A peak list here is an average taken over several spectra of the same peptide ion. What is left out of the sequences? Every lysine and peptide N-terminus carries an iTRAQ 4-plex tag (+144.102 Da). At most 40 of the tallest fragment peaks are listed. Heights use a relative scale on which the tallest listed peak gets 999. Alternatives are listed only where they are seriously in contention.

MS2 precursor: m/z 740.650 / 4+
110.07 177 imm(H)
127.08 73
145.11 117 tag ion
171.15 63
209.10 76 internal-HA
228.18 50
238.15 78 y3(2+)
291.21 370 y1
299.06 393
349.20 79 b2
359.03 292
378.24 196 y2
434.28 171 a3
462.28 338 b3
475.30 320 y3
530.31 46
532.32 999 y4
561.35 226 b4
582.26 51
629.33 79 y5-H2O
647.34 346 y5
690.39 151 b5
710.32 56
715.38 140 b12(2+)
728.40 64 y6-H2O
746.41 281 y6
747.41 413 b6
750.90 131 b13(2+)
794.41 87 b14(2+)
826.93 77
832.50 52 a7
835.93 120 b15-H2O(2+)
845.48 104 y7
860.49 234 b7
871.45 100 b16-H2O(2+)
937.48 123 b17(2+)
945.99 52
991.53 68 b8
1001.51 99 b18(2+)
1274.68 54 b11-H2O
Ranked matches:
* FGIVEGLMTTVHASTANQLVVDGPSK [confident]
Modifications: only the fixed ones; Elemental formula: C125[13C]6H215N33[15N]2O40S; Order not fixed by the main ion series: F1-G2, T9-H12, T15-N17

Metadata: The sample analysed here came from Plasmodium falciparum. Fragmentation by HCD.